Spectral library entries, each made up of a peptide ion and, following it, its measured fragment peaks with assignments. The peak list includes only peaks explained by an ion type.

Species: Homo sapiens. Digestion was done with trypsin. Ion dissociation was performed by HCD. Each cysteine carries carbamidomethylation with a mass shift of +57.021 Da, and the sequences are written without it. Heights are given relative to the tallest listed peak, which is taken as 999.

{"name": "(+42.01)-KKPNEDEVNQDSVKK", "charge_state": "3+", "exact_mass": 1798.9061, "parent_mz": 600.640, "mz_values": [129.103, 130.086, 143.118, 147.113, 275.209, 299.209, 341.147, 456.174, 461.310, 576.333, 585.221, 687.365, 704.400, 751.365, 801.420, 818.438, 883.418], "intensity_values": [999, 404, 73, 616, 104, 604, 80, 122, 167, 167, 114, 98, 256, 286, 120, 672, 285], "assignment": ["y1-H2O", "y1-NH3", "a1", "y1", "y2", "b2", "int. PNE", "int. PNED", "y4", "y5", "int. PNEDE", "y6-NH3", "y6", "y13²⁺", "y7-NH3", "y7", "b7"]}
Estimated confidence: highly likely, 90%

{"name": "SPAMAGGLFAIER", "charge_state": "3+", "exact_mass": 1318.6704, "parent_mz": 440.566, "mz_values": [120.081, 141.103, 157.098, 157.134, 158.093, 169.098, 175.091, 175.120, 185.093, 185.129, 191.118, 203.085, 209.127, 215.140, 219.114, 238.119, 243.134, 244.645, 256.130, 286.153, 287.136, 299.173, 300.139, 304.162, 317.129, 318.180, 359.177, 371.177, 387.171, 400.220, 417.247, 458.207, 471.258, 485.220, 488.284, 497.221, 515.227, 544.257, 554.237, 572.251, 618.325, 635.353, 657.341, 667.325, 685.336, 814.387, 832.407, 862.474, 933.517], "intensity_values": [910, 17, 30, 72, 32, 54, 15, 276, 38, 35, 105, 17, 21, 16, 74, 29, 20, 14, 92, 16, 80, 12, 58, 247, 10, 39, 26, 49, 41, 29, 598, 44, 28, 24, 999, 12, 27, 29, 150, 188, 17, 491, 102, 90, 167, 16, 22, 17, 22], "assignment": ["imm F", "int. PA-CO", "a2", "int. AI-CO", "y1-NH3", "int. PA", "int. AM-CO", "y1", "b2", "int. AI", "int. FA-CO", "int. AM", "y3²⁺", "int. IE-CO", "int. FA", "b3-H2O", "int. IE", "y4²⁺", "b3", "y2-H2O", "y2-NH3", "int. AGGL", "int. PAM", "y2", "int. MAGG", "y5²⁺", "a4", "int. PAMA", "b4", "y3-NH3", "y3", "b5", "y4-NH3", "int. PAMAGG", "y4", "b6-H2O", "b6", "a7", "b7-H2O", "b7", "y5-NH3", "y5", "a8", "b8-H2O", "b8", "b9-H2O", "b9", "y8", "y9"]}
Estimated confidence: almost certain, 99%